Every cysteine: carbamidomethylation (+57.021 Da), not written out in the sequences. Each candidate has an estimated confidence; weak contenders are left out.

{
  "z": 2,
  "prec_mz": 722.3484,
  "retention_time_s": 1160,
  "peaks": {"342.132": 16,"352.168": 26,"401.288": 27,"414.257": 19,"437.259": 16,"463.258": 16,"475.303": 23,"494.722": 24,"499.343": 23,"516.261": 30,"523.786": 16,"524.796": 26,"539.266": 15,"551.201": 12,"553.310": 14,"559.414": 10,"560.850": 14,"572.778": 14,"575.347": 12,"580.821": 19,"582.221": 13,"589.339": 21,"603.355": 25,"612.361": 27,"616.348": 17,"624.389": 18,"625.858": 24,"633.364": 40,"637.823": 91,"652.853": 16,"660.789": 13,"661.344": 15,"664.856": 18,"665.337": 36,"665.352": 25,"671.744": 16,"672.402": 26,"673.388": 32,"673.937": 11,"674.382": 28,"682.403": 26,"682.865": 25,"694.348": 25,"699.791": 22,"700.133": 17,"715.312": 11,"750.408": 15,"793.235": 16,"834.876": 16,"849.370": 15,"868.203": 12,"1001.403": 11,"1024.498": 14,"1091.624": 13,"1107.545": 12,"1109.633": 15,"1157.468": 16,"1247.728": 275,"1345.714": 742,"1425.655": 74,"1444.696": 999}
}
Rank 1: VAERRS(ph)S(ph)PLLR (90%)
Modifications: phosphorylation on S6 and phosphorylation on S7
Calculated mass: 1442.6796 Da
Error: +1.8 ppm
Share of listed intensity explained: 4%
Bonds covered: 5 of 10
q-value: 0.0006
What each peak is: 401.288 (y3), 494.722 (y7^2), 523.786 (y8-98^2), 572.778 (y8^2), 612.361 (b5), 665.337 (y5)

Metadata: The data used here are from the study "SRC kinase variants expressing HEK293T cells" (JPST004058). Organism of origin: Homo sapiens. For digestion, trypsin was used.